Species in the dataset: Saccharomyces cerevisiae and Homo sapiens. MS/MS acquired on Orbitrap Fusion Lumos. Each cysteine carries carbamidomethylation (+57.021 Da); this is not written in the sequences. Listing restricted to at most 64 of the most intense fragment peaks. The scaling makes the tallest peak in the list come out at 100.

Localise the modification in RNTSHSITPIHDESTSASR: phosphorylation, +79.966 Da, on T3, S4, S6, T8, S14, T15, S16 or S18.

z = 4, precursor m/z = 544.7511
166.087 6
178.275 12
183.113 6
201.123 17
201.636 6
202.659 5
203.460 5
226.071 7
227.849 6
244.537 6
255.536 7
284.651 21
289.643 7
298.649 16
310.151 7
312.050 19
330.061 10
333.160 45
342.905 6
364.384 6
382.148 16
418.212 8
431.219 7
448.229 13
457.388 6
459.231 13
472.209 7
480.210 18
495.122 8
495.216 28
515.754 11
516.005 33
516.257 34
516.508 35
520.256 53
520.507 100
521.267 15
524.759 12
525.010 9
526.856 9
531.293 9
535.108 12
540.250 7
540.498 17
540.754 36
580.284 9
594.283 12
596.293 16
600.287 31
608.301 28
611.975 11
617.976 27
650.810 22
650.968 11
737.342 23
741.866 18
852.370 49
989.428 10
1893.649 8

The position is S6, as in RNTSHS[Phospho]ITPIHDESTSASR. The site that agrees with b5(2+) at 298.649, b4 at 459.231 and b5 at 596.293 is S6 and not S4. The evidence from b6(2+) at 382.148 and y12(2+) at 650.810 fits S6 and not T8. There is a fit between b5(2+) at 298.649, b4 at 459.231 and b5 at 596.293 and S6, and none between b5(2+) at 298.649, b4 at 459.231 and b5 at 596.293 and T3.

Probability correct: 0.95
Annotation: 289.643 [b5-H2O(2+)] | 298.649 [b5(2+)] | 333.160 [b6-H3PO4(2+)] | 382.148 [b6(2+)] | 459.231 [b4] | 480.210 [b8-H2O(2+)] | 495.216 [y9(2+)] | 520.256 [precursor-H3PO4(4+)] | 520.507 [precursor-H3PO4(4+) M+1] | 521.267 [y5] | 540.250 [precursor-H2O(4+)] | 540.498 [precursor-NH3(4+)] | 540.754 [precursor-NH3(4+) M+1] | 594.283 [b10(2+)] | 596.293 [b5] | 600.287 [y11(2+)] | 608.301 [y6] | 650.810 [y12(2+)] | 737.342 [y7] | 741.866 [y14-H3PO4(2+)] | 852.370 [y8] | 989.428 [y9]